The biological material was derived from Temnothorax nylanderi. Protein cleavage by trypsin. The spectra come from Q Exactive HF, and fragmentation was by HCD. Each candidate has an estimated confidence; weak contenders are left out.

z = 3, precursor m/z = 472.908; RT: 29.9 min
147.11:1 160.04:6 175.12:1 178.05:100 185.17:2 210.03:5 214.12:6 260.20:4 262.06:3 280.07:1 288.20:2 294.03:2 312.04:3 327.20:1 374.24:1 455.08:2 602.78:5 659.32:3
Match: VLGNREEDSEIR
Conf.: 90%
Lower-ranked matches: none found
Chemical formula: C57H97N19O23
Backbone bonds with an ion: 4 of 11
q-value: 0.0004
Order not fixed by the main ion series: G3-E10
Peak annotations: 602.78 y10(2+), 659.32 y11(2+), 185.17 a2, 288.20 y2, 175.12 y1